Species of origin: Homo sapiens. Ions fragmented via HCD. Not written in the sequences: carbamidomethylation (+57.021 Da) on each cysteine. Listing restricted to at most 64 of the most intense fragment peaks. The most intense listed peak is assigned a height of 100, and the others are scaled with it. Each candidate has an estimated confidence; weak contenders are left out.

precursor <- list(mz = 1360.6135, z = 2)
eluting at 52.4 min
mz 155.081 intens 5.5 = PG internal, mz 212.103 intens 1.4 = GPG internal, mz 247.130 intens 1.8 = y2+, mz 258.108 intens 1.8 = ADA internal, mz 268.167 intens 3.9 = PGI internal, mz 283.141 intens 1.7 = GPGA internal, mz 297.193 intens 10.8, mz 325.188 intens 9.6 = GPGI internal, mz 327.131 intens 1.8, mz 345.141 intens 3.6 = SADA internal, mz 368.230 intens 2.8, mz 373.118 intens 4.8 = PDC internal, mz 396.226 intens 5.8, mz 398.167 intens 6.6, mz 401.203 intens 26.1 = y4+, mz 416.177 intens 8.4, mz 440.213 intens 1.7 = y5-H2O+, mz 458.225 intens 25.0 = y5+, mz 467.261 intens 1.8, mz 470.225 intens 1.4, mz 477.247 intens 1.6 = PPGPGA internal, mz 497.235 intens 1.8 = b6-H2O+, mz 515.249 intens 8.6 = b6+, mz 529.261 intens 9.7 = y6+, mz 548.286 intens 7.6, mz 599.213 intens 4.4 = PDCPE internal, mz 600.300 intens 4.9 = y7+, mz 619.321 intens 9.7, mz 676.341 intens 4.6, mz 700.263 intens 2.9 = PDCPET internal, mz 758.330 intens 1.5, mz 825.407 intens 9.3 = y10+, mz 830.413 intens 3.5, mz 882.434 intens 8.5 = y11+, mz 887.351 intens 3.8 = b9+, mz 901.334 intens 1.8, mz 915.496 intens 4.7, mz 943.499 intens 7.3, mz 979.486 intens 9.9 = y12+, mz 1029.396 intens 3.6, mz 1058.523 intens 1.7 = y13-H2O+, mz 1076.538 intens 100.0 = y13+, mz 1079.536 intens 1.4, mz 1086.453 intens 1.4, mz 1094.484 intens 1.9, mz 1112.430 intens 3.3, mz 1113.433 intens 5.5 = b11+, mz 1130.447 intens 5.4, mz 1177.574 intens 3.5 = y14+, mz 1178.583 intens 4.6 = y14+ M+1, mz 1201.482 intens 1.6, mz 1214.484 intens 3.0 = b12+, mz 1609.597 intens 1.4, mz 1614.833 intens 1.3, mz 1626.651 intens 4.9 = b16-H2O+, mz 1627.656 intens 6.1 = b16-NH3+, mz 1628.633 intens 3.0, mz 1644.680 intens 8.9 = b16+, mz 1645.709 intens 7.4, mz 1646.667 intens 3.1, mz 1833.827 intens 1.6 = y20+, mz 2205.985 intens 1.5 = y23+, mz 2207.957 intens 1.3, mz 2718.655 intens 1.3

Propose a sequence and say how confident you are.
VSADAAPDCPETSNQTPPGPGAAAGPGID
Chance of being right: 99%

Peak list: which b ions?
b6, b9, b11, b12 and b16.